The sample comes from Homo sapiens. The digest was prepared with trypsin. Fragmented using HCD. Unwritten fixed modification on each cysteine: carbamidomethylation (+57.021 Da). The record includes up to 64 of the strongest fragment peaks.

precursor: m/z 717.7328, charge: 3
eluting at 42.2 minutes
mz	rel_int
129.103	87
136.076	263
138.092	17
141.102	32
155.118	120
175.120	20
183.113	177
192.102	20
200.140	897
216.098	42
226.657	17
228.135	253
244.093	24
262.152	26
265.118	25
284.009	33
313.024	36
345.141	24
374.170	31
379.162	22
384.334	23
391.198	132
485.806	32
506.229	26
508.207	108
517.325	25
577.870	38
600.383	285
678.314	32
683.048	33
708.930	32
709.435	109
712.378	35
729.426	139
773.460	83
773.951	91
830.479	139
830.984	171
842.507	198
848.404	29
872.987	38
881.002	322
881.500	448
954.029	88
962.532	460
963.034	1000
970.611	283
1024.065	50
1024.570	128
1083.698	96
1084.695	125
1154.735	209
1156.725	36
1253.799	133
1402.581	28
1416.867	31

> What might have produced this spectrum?
1. NLYTNEYVAIKLEPIKSR (near certain, 99%)

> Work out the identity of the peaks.
| m/z | ion |
|---|---|
| 963.03 | y16²⁺ iso1 |
| 200.14 | a2 |
| 962.53 | y16²⁺ |
| 881.50 | y15²⁺ iso1 |
| 881.00 | y15²⁺ |
| 600.38 | y5 |
| 970.61 | y8 |
| 136.08 | Y immonium |
| 228.14 | b2 |
| 1154.74 | y10 |
| 842.51 | y7 |
| 830.98 | y14²⁺ iso1 |
| 830.48 | y14²⁺ |
| 729.43 | y6 |
| 1253.80 | y11 |
| 391.20 | b3 |
| 1084.70 | y9 iso1 |
| 508.21 | internal YTNE |
| 1083.70 | y9 |
| 954.03 | y16-NH3²⁺ |
| 773.46 | y13²⁺ |
| 216.10 | internal TN |
| 577.87 | y10²⁺ |
| 485.81 | y8²⁺ |
| 708.93 | y12²⁺ |
| 1416.87 | y12 |
| 374.17 | b3-NH3 |
| 262.15 | y2 |
| 506.23 | internal NEYV |
| 265.12 | internal YT |
| 345.14 | internal TNE |
| 244.09 | internal NE |
| 379.16 | internal YTN |
| 175.12 | y1 |

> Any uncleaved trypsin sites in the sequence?
Count: 2. Location: after K11 and K16.

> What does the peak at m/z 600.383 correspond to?
That peak, m/z 600.383, is y5: the last 5 residues (PIKSR), charge 1+.